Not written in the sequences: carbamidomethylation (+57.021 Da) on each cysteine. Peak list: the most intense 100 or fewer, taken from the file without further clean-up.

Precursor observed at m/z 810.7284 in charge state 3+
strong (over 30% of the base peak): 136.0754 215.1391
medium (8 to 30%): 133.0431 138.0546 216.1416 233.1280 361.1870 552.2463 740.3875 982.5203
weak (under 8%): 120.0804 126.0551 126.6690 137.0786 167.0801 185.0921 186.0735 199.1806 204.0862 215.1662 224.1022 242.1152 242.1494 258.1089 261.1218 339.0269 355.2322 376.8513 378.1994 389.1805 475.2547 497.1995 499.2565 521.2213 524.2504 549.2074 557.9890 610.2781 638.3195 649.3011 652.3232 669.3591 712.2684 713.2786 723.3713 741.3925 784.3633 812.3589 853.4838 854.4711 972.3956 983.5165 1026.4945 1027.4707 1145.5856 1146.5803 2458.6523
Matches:
  LLQEGQALEYVCPSGFYPYPV (prob. 99%)
Monoisotopic mass: 2429.1613 Da
Matched intensity: 74%
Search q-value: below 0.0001
Source protein: Complement factor B (CFB, P00751)
Protein positions: 51-71
Neutral mass: 2429.163 Da
Peptide ends: one end was not made by the enzyme
Fragment matches:
* 120.08 = F immonium
* 133.04 = C(cam) immonium
* 136.08 = Y immonium
* 137.08 = Y immonium M+1
* 167.08 = int PS-H2O
* 185.09 = int PS
* 199.18 = a2
* 215.14 = y2
* 216.14 = y2 M+1
* 224.10 = int PSG-H2O
* 233.13 = int YP-CO
* 242.12 = int PSG
* 242.15 = int LQ
* 258.11 = int QE
* 261.12 = int YP
* 355.23 = b3
* 378.20 = y3
* 389.18 = int PSGF
* 475.25 = y4
* 552.25 = int PSGFY
* 638.32 = y5
* 649.30 = int PSGFYP
* 669.36 = b6
* 723.37 = b7-NH3
* 740.39 = b7
* 741.39 = b7 M+1
* 853.48 = b8
* 982.52 = b9
* 983.52 = b9 M+1
* 1026.49 = y9
* 1145.59 = b10
* 1146.58 = b10 M+1

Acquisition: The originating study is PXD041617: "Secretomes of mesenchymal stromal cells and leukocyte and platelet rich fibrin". The specimen is from Homo sapiens. Conditions of this sample: material: L-PRF conditioned medium; extract: conditioned medium, 3 kDa ultrafiltration. Proteins were cut into peptides with trypsin. Measured on LTQ Orbitrap Elite (HCD).